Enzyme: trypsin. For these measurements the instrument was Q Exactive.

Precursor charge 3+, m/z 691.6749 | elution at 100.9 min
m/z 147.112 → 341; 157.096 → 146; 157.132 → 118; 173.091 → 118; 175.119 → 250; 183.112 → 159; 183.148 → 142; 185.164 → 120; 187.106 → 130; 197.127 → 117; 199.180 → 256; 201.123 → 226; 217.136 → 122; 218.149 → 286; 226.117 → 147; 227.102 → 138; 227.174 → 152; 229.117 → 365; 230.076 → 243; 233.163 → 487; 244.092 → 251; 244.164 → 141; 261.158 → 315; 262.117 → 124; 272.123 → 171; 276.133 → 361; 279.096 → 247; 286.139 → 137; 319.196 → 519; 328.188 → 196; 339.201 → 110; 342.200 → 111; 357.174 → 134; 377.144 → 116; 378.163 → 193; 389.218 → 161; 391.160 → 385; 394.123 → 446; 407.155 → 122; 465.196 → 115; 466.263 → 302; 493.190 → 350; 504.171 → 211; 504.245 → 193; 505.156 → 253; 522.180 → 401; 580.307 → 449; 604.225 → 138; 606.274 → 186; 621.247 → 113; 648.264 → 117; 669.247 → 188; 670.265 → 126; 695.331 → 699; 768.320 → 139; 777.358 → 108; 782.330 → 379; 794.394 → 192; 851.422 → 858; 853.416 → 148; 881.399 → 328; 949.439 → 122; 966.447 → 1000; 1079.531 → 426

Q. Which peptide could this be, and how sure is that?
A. IFQDYDVIIDGVDNFTAK, 99%

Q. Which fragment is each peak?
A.
m/z 147.112: y1
m/z 157.096: int. GV
m/z 173.091: int. TA
m/z 199.180: int. II-CO
m/z 201.123: y2-NH3
m/z 218.149: y2
m/z 227.174: int. II
m/z 229.117: int. ID
m/z 230.076: int. DN
m/z 233.163: a2
m/z 244.092: int. QD
m/z 261.158: b2
m/z 262.117: int. NF
m/z 272.123: int. DGV
m/z 276.133: int. FQ
m/z 279.096: int. DY
m/z 286.139: int. IDG
m/z 319.196: y3
m/z 328.188: int. DVI
m/z 342.200: int. IID
m/z 377.144: int. DNF
m/z 378.163: int. YDV
m/z 389.218: b3
m/z 391.160: int. FQD
m/z 394.123: int. DYD
m/z 407.155: int. QDY
m/z 466.263: y4
m/z 493.190: int. DYDV
m/z 504.245: b4
m/z 522.180: int. QDYD
m/z 580.307: y5
m/z 695.331: y6
m/z 782.330: b6
m/z 794.394: y7
m/z 851.422: y8
m/z 881.399: b7
m/z 966.447: y9
m/z 1079.531: y10